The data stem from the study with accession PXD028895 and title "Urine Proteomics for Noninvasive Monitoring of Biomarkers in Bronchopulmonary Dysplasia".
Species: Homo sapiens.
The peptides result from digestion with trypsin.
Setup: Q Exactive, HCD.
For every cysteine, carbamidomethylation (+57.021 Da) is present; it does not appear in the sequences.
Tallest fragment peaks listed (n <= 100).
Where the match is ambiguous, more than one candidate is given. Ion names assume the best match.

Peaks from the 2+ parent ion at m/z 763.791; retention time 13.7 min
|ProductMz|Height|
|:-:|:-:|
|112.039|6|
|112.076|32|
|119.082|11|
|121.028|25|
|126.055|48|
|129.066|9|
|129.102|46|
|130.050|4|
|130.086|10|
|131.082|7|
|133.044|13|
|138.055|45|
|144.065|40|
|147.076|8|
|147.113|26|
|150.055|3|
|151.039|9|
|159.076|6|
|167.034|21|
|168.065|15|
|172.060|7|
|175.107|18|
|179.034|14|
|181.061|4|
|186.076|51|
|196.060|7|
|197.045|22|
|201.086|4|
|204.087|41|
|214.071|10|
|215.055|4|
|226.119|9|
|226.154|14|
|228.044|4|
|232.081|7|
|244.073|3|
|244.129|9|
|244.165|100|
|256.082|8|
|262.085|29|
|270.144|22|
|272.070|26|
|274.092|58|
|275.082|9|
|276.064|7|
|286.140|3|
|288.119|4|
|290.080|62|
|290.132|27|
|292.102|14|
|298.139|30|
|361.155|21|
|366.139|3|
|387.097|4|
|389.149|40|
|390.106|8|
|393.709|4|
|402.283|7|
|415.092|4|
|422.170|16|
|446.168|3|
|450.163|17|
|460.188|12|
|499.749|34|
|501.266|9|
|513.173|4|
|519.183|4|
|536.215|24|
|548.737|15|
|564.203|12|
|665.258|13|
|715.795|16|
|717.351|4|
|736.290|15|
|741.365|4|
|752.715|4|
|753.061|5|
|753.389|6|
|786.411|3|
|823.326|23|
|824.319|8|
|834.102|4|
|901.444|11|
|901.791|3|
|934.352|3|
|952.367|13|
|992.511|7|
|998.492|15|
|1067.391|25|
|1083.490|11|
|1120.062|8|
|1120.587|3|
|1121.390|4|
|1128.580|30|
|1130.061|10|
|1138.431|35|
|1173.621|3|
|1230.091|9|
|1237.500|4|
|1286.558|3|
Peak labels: 147.113 y1, 422.170 y3, 536.215 y4, 665.258 y5, 736.290 y6, 823.326 y7, 952.367 y8, 1067.391 y9, 1138.431 y10, 1237.500 y11, 130.050 b1, 290.080 b2, 389.149 b3, 460.188 b4, 129.102 y1-H2O, 130.086 y1-NH3, 244.129 y2-H2O, 519.183 y4-NH3, 934.352 y8-H2O, 272.070 b2-H2O, 262.085 a2, 361.155 a3, 286.140 internal VAD, 288.119 internal ESA, 390.106 internal NCD, 446.168 internal CVAD, 133.044 imm. C(cam)
Best candidate: (fo)-TCVADESAENCDK
Confidence: probable, 90%
Alternative assignments: none close
PTMs: formylation on the N-terminus
Chemical formula: C57H91N17O28S2
Theoretical neutral mass: 1525.5661 Da
Bond coverage: 11 of 12
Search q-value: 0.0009
From protein: Albumin (ALB, P02768)
Position in protein: 76-88
Observed mass: 1525.567 Da
Stretches of unproven order: C11-D12